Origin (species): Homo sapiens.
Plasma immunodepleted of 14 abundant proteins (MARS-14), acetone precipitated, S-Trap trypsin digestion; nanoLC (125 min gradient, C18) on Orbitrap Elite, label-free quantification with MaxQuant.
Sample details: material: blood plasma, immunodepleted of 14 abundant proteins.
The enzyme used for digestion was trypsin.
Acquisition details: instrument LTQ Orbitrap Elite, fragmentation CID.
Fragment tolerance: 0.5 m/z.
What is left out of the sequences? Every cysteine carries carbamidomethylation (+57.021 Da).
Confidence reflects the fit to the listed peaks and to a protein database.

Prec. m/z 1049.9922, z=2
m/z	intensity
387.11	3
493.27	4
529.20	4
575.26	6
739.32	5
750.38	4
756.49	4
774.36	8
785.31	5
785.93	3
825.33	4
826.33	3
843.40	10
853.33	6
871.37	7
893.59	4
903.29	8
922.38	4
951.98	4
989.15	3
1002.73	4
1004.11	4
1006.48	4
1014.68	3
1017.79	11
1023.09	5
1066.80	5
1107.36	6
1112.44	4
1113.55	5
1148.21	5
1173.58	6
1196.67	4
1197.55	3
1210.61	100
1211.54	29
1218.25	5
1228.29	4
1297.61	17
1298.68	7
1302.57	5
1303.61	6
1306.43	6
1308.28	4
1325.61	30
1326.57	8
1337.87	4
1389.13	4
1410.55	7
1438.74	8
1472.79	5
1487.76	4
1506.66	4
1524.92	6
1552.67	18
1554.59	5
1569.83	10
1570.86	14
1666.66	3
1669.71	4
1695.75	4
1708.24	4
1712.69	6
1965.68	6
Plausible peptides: not identified
Precursor neutral mass: 2097.970 Da